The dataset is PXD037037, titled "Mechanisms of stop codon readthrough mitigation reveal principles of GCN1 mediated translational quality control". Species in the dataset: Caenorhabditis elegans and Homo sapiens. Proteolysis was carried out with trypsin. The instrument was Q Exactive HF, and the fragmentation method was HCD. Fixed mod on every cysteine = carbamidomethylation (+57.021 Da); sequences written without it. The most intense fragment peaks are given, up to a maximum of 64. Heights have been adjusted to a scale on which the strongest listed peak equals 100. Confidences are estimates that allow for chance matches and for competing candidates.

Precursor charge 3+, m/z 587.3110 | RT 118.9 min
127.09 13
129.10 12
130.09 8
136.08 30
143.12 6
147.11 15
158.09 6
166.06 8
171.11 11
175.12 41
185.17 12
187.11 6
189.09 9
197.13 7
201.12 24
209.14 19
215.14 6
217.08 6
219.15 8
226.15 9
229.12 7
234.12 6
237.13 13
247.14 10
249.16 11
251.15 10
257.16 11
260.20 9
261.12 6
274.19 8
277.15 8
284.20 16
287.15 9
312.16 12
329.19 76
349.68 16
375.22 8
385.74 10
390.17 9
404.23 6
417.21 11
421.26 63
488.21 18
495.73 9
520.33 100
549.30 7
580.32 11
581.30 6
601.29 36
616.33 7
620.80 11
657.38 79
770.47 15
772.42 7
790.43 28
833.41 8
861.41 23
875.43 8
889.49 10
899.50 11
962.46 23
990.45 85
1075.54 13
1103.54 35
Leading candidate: DTDRLPYEIHVFVR
ID confidence: very strong
PTMs: none
Calculated mass: 1758.9053 Da
Precursor mass error: +3.3 ppm
Matched intensity: 74%
Bonds covered: 11 of 13
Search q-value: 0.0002
Protein match: Alpha-mannosidase (aman-1, Q20829)
Position in protein: 528-541
Taxon: Caenorhabditis elegans
Neutral mass: 1758.911 Da
Order not fixed by the main ion series: D1-T2, D3-R4
Annotation: 136.08 (Y immonium); 158.09 (y(1)-NH3); 175.12 (y(1)); 189.09 (a(2)); 209.14 (int. HV-CO); 217.08 (b(2)); 219.15 (int. VF-CO); 237.13 (int. HV); 247.14 (int. VF); 251.15 (int. IH); 257.16 (y(2)-NH3); 261.12 (int. PY); 274.19 (y(2)); 329.19 (y(5)++); 349.68 (b(6)++); 385.74 (y(6)++); 390.17 (int. PYE); 404.23 (y(3)-NH3); 421.26 (y(3)); 488.21 (b(4)); 495.73 (b(8)++); 520.33 (y(4)); 580.32 (y(9)++); 581.30 (prec-H2O+++); 601.29 (b(5)); 620.80 (b(10)++); 657.38 (y(5)); 770.47 (y(6)); 772.42 (y(12)++); 833.41 (a(7)); 861.41 (b(7)); 899.50 (y(7)); 962.46 (a(8)); 990.45 (b(8)); 1075.54 (a(9)); 1103.54 (b(9))